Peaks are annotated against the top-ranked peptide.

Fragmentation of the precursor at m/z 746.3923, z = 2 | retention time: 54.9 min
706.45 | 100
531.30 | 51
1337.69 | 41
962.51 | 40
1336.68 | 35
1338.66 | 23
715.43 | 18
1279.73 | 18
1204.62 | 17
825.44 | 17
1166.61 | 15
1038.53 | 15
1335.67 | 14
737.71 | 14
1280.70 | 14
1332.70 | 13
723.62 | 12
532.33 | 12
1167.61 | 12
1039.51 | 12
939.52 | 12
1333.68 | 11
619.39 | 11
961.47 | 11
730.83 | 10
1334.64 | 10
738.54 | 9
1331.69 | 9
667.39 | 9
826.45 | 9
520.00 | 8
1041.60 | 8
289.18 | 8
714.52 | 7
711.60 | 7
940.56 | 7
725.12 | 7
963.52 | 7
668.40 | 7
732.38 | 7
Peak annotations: 667.39 [y6], 825.44 [b4], 939.52 [b5 +N], 1038.53 [b6 +V], 1166.61 [b7 +Q], 1279.73 [b8 +L], 1336.68 [b9 +G], 1041.60 [y9-NH3], 737.71 [precursor-H2O++], 826.45 [b4 isotope], 940.56 [b5 isotope], 1039.51 [b6 isotope], 1167.61 [b7 isotope], 1280.70 [b8 isotope]
Hits:
- (+304.21)-EYLDNVQLGH, 0.99
Elemental formula: C60[13C]7H103N15[15N]2O21; Mass error: +0.7 ppm; Bond coverage: 6 of 9; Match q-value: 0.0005; Source protein: ATP-binding cassette sub-family D member 3 (ABCD3, P28288); Residues: 544-553; Protein's organism: Homo sapiens; Measured neutral mass: 1490.770 Da; Specificity: one end was not made by the enzyme

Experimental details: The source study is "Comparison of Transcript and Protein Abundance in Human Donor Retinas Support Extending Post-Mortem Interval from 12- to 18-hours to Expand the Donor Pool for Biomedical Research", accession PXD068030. The material is from Homo sapiens. Sample details: material: retina (macular punch inferior to fovea); mixed in multiplex: post-mortem interval 12 h and 18 h, 7 donors; fraction: high pH fraction 21% acetonitrile. Protease used: trypsin. Acquisition details: instrument Orbitrap Eclipse, fragmentation CID. MS2 resolution: low (0.5 m/z tolerance).